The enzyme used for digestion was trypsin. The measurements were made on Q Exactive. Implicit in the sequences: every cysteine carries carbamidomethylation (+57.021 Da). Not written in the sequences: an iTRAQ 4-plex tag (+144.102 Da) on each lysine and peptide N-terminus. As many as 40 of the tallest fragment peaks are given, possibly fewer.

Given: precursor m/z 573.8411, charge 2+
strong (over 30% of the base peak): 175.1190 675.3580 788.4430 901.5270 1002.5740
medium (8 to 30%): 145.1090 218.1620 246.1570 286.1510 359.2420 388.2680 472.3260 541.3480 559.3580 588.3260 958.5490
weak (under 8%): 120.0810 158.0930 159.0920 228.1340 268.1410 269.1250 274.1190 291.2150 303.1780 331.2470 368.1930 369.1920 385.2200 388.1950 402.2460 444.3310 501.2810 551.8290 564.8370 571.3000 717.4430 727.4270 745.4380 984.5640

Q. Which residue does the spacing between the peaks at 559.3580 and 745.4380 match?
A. A difference of 186.0800 is observed; it matches tryptophan (W), residue mass 186.0793.

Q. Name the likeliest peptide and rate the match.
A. {"TLLSWVQR": "high"}

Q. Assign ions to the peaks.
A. 145.1090 = cleaved tag | 158.0930 = y1-NH3 | 159.0920 = immonium W | 175.1190 = y1 | 218.1620 = a1 | 228.1340 = VQ internal | 246.1570 = b1 | 274.1190 = SW internal | 286.1510 = y2-NH3 | 303.1780 = y2 | 331.2470 = a2 | 359.2420 = b2 | 385.2200 = y3-NH3 | 402.2460 = y3 | 444.3310 = a3 | 472.3260 = b3 | 541.3480 = b4-H2O | 559.3580 = b4 | 564.8370 = parent-H2O^2 | 571.3000 = y4-NH3 | 588.3260 = y4 | 675.3580 = y5 | 717.4430 = a5 | 727.4270 = b5-H2O | 745.4380 = b5 | 788.4430 = y6 | 901.5270 = y7

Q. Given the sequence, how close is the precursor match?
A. A theoretical m/z of 573.8412 puts the error at -0.2 ppm.

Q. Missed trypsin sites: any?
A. None.

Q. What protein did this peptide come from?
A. Calmin (Clmn, Q8C5W0), residues 192 to 199.

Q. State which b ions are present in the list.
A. b1, b2, b3, b4 and b5.